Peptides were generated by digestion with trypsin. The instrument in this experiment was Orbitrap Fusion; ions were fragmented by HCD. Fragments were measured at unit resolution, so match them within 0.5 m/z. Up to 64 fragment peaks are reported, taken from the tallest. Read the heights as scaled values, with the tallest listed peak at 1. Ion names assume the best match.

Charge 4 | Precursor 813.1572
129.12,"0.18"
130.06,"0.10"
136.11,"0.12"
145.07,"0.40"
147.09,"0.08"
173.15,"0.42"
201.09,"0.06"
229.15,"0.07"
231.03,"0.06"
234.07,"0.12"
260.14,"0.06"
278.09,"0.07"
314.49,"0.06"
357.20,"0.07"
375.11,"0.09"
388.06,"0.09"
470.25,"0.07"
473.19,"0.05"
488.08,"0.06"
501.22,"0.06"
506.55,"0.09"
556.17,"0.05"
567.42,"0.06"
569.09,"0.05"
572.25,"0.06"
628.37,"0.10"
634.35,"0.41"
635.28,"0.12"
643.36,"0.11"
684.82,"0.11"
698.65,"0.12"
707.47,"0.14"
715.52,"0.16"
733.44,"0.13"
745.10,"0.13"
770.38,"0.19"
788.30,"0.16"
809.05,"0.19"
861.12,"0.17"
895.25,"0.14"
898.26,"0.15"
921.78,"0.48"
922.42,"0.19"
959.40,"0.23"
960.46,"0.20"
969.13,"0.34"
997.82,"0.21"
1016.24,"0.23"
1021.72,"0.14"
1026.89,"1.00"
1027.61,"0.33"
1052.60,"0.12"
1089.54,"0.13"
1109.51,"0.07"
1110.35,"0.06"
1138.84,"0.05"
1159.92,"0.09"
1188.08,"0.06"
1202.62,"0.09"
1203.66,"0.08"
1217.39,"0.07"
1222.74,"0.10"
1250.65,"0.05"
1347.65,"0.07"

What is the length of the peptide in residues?
It has 29 residues.

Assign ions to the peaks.
ion	m/z
y1-H2O+	129.12
a2+	145.07
y1+	147.09
b2+	173.15
y2+	234.07
b3+	260.14
b4-H2O+	357.20
b4+	375.11
b5-H2O+	470.25
y6+	634.35
y6+ isotope	635.28
y7+	733.44
p-H2O++++	809.05
y24+++	921.78
y25+++	959.40
y26+++	997.82
y27+++	1026.89
y10+	1089.54
b20++	1138.84
y20++	1159.92
y11+	1202.62
y11+ isotope	1203.66

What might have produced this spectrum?
1) TASDLSEDLFKVHDFDVKIDLQVPSSESK (near certain, 99%)

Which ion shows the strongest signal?
For m/z 1026.89, the assignment is y27+++: the last 27 residues (SDLSEDLFKVHDFDVKIDLQVPSSESK), charge 3+.